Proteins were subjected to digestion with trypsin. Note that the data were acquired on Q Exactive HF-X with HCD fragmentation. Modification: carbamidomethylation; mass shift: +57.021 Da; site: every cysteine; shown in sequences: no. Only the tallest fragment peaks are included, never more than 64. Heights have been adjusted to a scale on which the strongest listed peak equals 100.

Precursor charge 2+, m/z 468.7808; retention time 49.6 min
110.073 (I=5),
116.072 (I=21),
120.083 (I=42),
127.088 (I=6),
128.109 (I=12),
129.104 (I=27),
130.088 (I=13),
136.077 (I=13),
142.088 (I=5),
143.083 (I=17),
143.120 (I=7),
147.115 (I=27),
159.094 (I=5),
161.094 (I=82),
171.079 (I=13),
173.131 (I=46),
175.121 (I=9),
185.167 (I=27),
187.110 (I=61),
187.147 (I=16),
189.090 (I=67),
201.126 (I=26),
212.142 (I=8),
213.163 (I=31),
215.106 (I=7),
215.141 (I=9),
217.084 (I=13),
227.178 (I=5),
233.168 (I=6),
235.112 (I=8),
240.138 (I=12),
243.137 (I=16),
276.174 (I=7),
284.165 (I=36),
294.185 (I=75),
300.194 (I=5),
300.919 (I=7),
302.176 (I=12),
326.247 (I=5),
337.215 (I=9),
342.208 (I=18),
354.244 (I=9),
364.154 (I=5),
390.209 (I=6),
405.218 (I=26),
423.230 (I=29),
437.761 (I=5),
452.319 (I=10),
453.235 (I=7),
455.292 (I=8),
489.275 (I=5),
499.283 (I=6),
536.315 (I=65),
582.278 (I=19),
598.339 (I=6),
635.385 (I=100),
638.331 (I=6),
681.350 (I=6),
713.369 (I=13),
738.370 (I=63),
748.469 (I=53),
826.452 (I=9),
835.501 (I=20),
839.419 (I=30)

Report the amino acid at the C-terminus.
K (lysine).

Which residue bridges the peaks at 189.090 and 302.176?
The gap comes to 113.086. The residue that fits is leucine or isoleucine (L/I), residue mass 113.084.

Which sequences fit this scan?
1. TSIVIEFK (high, 99%)

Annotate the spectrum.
[(635.385, "y5"), (161.094, "a2"), (294.185, "y2"), (189.090, "b2"), (536.315, "y4"), (748.469, "y6"), (173.131, "internal SI-CO"), (120.083, "F immonium"), (284.165, "b3-H2O"), (213.163, "internal IV"), (423.230, "y3"), (185.167, "internal IV-CO"), (147.115, "y1"), (129.104, "y1-H2O"), (201.126, "internal SI"), (405.218, "y3-H2O"), (835.501, "y7"), (342.208, "internal VIE"), (243.137, "internal IE"), (171.079, "b2-H2O"), (130.088, "y1-NH3"), (302.176, "b3"), (215.141, "internal IE-CO"), (455.292, "internal IVIE"), (276.174, "y2-H2O"), (390.209, "internal IEF"), (300.194, "internal SIV"), (326.247, "internal IVI"), (489.275, "internal VIEF")]